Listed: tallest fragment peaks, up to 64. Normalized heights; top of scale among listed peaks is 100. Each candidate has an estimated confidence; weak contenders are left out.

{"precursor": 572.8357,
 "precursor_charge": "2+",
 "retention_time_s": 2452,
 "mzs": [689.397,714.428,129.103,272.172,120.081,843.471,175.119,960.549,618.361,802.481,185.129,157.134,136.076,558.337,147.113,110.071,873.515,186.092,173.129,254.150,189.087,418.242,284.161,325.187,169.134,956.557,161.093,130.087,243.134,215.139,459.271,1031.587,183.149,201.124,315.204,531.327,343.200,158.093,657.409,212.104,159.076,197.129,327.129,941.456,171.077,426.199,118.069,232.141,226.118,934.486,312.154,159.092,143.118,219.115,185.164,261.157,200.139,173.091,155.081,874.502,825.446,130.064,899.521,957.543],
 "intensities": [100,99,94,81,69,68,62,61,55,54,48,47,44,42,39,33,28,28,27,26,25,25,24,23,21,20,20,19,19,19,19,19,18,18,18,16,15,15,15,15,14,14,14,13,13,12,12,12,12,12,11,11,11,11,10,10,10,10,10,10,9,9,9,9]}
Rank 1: LASALASLGVSR, probability 60%; or LASALSALGVSR, probability 40%
Fragment annotation (best match): 175.119 (y1); 418.242 (y4); 531.327 (y5); 618.361 (y6); 689.397 (y7); 802.481 (y8); 873.515 (y9); 960.549 (y10); 1031.587 (y11); 185.129 (b2); 343.200 (b4); 158.093 (y1-NH3); 254.150 (b3-H2O); 325.187 (b4-H2O); 157.134 (a2); 315.204 (a4)

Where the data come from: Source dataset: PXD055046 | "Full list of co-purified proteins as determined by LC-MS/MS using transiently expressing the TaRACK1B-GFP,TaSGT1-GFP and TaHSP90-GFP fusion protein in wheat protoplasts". Species of origin: Triticum aestivum. Sample conditions: material: protoplasts; genotype: transient expression of TaSGT1-GFP; treatment: bait TaSGT1-GFP; time: 16 h after transfection; extract: immunoprecipitation eluate. Cleaved with trypsin. MS/MS fragmentation: HCD.